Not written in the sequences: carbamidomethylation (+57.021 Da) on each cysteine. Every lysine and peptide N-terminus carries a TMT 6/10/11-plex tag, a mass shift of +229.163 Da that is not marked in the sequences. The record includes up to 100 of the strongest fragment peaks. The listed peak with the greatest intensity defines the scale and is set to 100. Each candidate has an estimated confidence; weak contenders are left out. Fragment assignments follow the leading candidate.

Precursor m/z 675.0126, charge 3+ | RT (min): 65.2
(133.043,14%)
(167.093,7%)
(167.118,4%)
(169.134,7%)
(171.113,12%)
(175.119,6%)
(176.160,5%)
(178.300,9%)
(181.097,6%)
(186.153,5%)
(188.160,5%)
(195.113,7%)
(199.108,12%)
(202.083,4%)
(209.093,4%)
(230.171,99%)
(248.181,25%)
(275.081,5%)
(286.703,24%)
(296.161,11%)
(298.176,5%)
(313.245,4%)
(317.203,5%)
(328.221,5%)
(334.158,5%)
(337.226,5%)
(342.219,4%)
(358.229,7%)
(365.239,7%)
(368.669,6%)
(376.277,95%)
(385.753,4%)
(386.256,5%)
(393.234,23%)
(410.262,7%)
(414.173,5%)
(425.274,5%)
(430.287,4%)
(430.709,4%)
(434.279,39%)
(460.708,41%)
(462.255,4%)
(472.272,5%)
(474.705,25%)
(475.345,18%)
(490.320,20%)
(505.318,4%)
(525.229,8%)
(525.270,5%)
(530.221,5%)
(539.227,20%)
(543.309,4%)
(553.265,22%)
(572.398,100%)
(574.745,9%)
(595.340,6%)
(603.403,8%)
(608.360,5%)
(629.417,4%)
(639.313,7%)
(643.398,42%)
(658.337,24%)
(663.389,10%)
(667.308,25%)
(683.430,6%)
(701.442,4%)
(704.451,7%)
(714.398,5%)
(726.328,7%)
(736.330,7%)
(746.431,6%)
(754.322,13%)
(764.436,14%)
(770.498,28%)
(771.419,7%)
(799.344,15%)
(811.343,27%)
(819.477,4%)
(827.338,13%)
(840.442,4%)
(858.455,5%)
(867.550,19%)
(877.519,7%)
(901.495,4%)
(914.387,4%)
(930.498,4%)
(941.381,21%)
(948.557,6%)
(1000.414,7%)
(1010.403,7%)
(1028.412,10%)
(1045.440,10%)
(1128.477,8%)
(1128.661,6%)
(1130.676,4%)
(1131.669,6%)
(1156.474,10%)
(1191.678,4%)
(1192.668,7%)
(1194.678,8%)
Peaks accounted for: 376.277 y1, 475.345 y2, 572.398 y3, 286.703 y3^2, 337.226 y4^2, 770.498 y5, 385.753 y5^2, 867.550 y6, 434.279 y6^2, 393.234 b1, 553.265 b2, 667.308 b3, 827.338 b4, 941.381 b5, 1028.412 b6, 1156.474 b7, 328.221 y4-18^2, 425.274 y6-18^2, 1010.403 b6-18, 365.239 a1, 525.270 a2, 639.313 a3, 799.344 a4, 1000.414 a6, 1128.477 a7, 296.161 int(PPT), 298.176 int(TPV), 133.043 immonium C(cam), 230.171 intact tag
Assignment: YCNCNSQPPTPVK 0.99
PTMs: only the fixed ones | Molecular formula: C81[13C]8H141N21[15N]2O26S2 | Precursor error: +4.5 ppm | Explained intensity: 52% | Bond coverage: 12 of 12 | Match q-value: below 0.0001 | From protein: Phosphofurin acidic cluster sorting protein 2 (Pacs2, Q3V3Q7) | Protein's organism: Mus musculus | Stretches of unproven order: none
Likely interfering peptide: QNADISAM[Oxidation]QDTINK, charge 3, m/z 675.02; its peaks: 472.272 b2, 490.320 y2, 543.309 b3, 603.403 y3, 658.337 b4, 704.451 y4, 771.419 b5, 819.477 y5, 858.455 b6

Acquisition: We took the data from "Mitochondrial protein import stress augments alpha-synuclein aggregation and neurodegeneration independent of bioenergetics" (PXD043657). Organism(s): Mus musculus. Digestion of the proteins employed trypsin. MS/MS acquired on Orbitrap Fusion Lumos.